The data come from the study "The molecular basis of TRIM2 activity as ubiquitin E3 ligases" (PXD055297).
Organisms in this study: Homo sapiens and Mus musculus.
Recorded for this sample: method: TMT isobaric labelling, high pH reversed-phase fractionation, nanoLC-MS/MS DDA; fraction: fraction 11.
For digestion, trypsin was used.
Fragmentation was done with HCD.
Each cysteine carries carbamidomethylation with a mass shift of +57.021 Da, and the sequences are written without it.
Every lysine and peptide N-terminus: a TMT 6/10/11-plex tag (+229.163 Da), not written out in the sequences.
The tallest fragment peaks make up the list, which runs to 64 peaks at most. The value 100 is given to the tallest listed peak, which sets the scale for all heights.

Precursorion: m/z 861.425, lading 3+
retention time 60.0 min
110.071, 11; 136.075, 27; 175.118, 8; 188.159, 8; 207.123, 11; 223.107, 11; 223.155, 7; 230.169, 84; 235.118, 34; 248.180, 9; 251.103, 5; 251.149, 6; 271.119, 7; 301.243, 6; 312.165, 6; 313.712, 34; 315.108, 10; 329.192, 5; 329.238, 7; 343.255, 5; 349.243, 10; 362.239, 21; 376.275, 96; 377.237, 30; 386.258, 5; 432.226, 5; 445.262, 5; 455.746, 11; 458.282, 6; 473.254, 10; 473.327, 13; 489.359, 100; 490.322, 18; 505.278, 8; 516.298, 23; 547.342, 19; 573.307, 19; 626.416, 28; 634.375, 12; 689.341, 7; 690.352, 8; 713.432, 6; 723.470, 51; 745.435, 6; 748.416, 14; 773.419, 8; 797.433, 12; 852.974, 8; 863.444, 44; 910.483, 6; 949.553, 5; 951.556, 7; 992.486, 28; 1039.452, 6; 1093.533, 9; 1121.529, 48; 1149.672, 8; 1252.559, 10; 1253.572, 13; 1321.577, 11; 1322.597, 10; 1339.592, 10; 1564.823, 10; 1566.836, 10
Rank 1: FLGSNDEEMSYENNPHIK
Confidence: 99%
Mods: only the fixed ones | Elemental formula: C107[13C]8H174N26[15N]2O37S | Theoretical neutral mass: 2581.2524 Da | Matched intensity: 73% | Measured neutral mass: 2581.253 Da
Explained peaks: 110.071 is imm(H); 136.075 is imm(Y); 207.123 is internal PH-CO; 223.107 is internal SY-CO; 223.155 is internal HI-CO; 230.169 is whole tag; 235.118 is internal PH; 251.103 is internal SY; 251.149 is internal HI; 313.712 is y3++; 349.243 is a1; 362.239 is y4++; 376.275 is y1; 377.237 is b1; 489.359 is y2; 490.322 is b2; 547.342 is b3; 626.416 is y3; 634.375 is b4; 723.470 is y4; 748.416 is b5; 863.444 is b6; 951.556 is y6; 992.486 is b7; 1093.533 is a8; 1121.529 is b8; 1252.559 is b9; 1253.572 is b9 13C; 1339.592 is b10